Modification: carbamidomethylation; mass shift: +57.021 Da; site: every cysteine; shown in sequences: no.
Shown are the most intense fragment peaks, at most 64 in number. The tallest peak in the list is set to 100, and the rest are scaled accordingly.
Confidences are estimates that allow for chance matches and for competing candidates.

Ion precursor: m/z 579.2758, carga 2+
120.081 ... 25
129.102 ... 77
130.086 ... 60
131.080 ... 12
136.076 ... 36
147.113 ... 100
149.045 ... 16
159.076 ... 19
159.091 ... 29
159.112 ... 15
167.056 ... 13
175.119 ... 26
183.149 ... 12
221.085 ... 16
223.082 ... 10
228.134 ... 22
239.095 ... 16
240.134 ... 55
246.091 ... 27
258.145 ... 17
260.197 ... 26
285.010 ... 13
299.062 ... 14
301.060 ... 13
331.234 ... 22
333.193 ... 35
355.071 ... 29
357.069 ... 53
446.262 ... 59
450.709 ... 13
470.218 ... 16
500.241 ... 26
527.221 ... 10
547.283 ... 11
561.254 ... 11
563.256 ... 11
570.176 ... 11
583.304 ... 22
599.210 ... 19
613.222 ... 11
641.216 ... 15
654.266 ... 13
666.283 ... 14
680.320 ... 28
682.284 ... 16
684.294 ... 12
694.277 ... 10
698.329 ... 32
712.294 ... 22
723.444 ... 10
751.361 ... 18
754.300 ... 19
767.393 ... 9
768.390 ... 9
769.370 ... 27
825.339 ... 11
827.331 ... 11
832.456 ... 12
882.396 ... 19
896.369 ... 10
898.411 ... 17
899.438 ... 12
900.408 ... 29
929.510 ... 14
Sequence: ASVMADIDALK with an aluminium ion in place of three protons (+23.958 Da); the site is not settled
P(correct): 90%
Measured neutral mass: 1156.537 Da
Labelled peaks: 129.102 y1-H2O, 130.086 y1-NH3, 131.080 a2, 147.113 y1, 159.076 b2, 240.134 b3-H2O, 258.145 b3, 260.197 y2, 331.234 y3, 446.262 y4, 450.709 y8^2, 500.241 y9^2, 599.210 b6, 680.320 y6-H2O, 684.294 a7, 694.277 b7-H2O, 698.329 y6, 712.294 b7, 751.361 y7-H2O, 769.370 y7, 882.396 y8-H2O, 900.408 y8

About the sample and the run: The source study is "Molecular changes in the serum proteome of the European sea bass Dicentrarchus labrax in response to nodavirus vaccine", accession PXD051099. Species: Dicentrarchus labrax. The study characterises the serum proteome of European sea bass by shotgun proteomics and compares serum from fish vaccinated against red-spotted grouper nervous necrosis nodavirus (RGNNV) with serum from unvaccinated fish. Sample conditions: material: blood serum. The peptides come from proteins digested with trypsin. Analysis was carried out on Orbitrap Exploris 480.